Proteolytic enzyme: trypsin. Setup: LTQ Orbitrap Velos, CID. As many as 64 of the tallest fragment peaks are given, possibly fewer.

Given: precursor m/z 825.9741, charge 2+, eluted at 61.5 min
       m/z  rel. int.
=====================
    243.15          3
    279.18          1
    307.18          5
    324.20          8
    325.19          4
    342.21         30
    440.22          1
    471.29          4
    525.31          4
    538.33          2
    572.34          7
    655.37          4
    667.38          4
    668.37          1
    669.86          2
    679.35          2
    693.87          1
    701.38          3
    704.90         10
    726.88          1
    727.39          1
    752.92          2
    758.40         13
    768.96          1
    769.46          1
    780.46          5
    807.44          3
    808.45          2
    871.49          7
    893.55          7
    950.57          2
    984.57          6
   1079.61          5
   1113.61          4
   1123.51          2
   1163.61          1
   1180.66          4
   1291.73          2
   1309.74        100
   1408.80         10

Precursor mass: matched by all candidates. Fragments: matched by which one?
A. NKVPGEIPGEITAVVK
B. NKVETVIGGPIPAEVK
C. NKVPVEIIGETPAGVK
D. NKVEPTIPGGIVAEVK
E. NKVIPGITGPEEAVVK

NKVPVEIIGETPAGVK, option C.

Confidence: almost certain
Annotated peaks: y5 = 471.29 | y6 = 572.34 | y7 = 701.38 | y8 = 758.40 | y9 = 871.49 | y10 = 984.57 | y11 = 1113.61 | y13 = 1309.74 | y13^2 = 655.37 | y14 = 1408.80 | y14^2 = 704.90 | y15^2 = 768.96 | b2 = 243.15 | b3 = 342.21 | b5 = 538.33 | b6 = 667.38 | b7 = 780.46 | b8 = 893.55 | b9 = 950.57 | b10 = 1079.61 | b11 = 1180.66 | b15^2 = 752.92 | y13-H2O = 1291.73 | b3-H2O = 324.20 | b3-NH3 = 325.19 | y15^2 isotope = 769.46